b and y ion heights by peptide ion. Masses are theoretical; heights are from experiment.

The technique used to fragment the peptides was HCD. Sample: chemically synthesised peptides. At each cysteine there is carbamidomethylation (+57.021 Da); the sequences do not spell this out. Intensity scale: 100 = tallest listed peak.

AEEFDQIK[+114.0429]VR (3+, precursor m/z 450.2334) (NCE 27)
175.119 19 y1
201.087 41 b2
258.666 4 y3++
274.187 37 y2
315.208 4 y4++
330.130 10 b3
379.238 3 y5++
436.751 7 y6++
477.198 4 b4
510.285 10 y7++
516.325 100 y3
574.807 5 y8++
592.225 7 b5
629.409 38 y4
720.284 5 b6
757.468 15 y5
872.495 24 y6
1019.563 4 y7

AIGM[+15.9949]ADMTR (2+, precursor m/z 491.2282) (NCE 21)
175.119 1 y1
185.128 36 b2
242.150 7 b3
276.167 3 y2
370.657 4 y6++
389.185 7 b4
399.168 38 y7++
407.207 4 y3
455.710 18 y8++
460.222 3 b5
522.234 8 y4
593.271 21 y5
740.307 6 y6
797.328 100 y7

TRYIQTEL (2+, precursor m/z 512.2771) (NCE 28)
132.102 62 y1
261.145 5 y2
331.685 12 b5++
362.192 13 y3
382.208 16 b6++
421.219 24 b3
534.303 73 b4
662.362 100 b5
763.410 82 b6
892.452 85 b7

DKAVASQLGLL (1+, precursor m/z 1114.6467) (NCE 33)
132.102 2 y1
244.129 36 b2
245.186 8 y2
302.207 3 y3
315.166 60 b3
414.235 78 b4
415.292 16 y4
485.272 100 b5
543.350 8 y5
572.304 46 b6
630.382 9 y6
700.362 80 b7
701.419 5 y7
813.446 84 b8
870.468 42 b9
983.552 59 b10

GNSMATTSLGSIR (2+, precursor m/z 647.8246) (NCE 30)
172.072 16 b2
175.119 7 y1
259.104 34 b3
288.203 3 y2
375.235 6 y3
390.144 3 b4
432.257 26 y4
461.181 3 b5
545.341 15 y5
632.373 34 y6
733.420 45 y7
834.468 95 y8
905.505 100 y9
1036.546 21 y10
1123.578 13 y11

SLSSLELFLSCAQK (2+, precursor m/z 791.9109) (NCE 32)
147.113 11 y1
201.123 63 b2
275.171 11 y2
288.155 19 b3
346.208 18 y3
375.187 5 b4
488.271 6 b5
506.239 37 y4
593.271 81 y5
617.314 9 b6
706.355 64 y6
730.398 6 b7
853.424 100 y7
877.467 3 b8
966.508 70 y8
1095.550 72 y9
1208.634 18 y10
1295.666 17 y11
1382.698 26 y12

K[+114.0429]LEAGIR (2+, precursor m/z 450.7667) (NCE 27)
175.119 12 y1
288.203 2 y2
345.224 11 y3
356.229 15 b2
416.262 31 y4
485.272 11 b3
545.304 100 y5
556.309 3 b4
658.388 34 y6

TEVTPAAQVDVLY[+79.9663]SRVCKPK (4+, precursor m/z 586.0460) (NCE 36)
147.113 20 y1
231.098 62 b2
244.166 87 y2
330.166 18 b3
372.261 8 y3
431.214 39 b4
437.750 9 y7++
528.266 11 b5
532.291 7 y4
559.265 21 y8++
599.304 47 b6
615.807 63 y9++
637.657 10 y16+++
665.341 46 y10++
670.341 16 b7
671.339 9 y17+++
722.855 100 y11++
772.389 45 y12++
787.461 5 y6
798.399 15 b8
836.418 5 y13++
871.937 6 y14++
874.493 13 y7
907.455 10 y15++
1117.522 18 y8
1230.606 12 y9
1329.675 4 y10

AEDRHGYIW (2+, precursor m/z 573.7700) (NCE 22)
201.087 7 b2
205.097 21 y1
316.114 1 b3
318.181 17 y2
333.651 1 b6++
415.183 37 b7++
416.217 2 y6++
471.725 100 b8++
473.730 7 y7++
481.245 2 y3
538.251 4 y8++
609.274 4 b5
666.295 5 b6
829.359 30 b7
831.426 2 y6
942.443 27 b8
946.453 3 y7

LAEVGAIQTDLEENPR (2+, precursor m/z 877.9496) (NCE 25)
175.119 21 y1
185.128 29 b2
272.172 21 y2
314.171 43 b3
386.215 14 y3
413.239 29 b4
470.261 14 b5
515.257 14 y4
541.298 43 b6
654.382 21 b7
721.368 21 y13++
757.384 21 y6
785.889 14 y14++
872.411 21 y7
973.458 36 y8
1101.517 100 y9
1214.601 50 y10
1285.638 21 y11
1342.660 57 y12

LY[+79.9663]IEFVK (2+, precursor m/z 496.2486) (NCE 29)
147.113 44 y1
246.181 17 y2
357.121 84 b2
393.250 24 y3
470.205 20 b3
522.292 25 y4
599.248 37 b4
635.376 84 y5
746.316 18 b5
845.384 3 b6
878.406 100 y6

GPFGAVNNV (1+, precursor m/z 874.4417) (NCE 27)
155.081 3 b2
232.129 9 y2
302.150 10 b3
346.172 11 y3
359.171 8 b4
430.208 54 b5
445.241 14 y4
516.278 4 y5
529.277 100 b6
573.299 11 y6
643.320 23 b7
720.367 4 y7
757.363 18 b8
817.420 5 y8